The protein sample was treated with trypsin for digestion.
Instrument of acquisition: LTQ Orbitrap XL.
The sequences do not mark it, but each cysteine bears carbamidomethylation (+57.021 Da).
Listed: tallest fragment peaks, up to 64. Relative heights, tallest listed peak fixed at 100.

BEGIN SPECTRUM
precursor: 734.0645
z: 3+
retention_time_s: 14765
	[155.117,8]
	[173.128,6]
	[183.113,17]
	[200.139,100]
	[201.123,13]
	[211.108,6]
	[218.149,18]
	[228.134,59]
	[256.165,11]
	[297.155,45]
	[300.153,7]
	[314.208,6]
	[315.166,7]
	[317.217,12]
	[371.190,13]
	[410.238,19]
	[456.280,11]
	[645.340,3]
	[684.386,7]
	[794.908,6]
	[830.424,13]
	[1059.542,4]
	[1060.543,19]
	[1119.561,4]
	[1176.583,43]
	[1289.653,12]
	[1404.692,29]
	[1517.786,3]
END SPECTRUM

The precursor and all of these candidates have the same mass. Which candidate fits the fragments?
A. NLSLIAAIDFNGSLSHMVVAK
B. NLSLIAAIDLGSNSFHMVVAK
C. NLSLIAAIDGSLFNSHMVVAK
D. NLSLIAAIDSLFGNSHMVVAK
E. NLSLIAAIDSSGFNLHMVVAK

Answer: B
Matched b and y ions: 11 for A, 13 for B, 11 for C, 11 for D and 11 for E.

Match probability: 99%
Fragment matches: 200.139 (a2); 201.123 (y2-17); 211.108 (b2-17); 218.149 (y2); 228.134 (b2); 256.165 (int IAA); 297.155 (b3-18); 300.153 (int AID); 314.208 (int LSL); 315.166 (b3); 317.217 (y3); 371.190 (int AAID); 410.238 (b4-18); 645.340 (y12^2+); 684.386 (y6); 794.908 (y15^2+); 830.424 (y16^2+); 1119.561 (y10); 1176.583 (y11); 1289.653 (y12); 1404.692 (y13); 1517.786 (y14)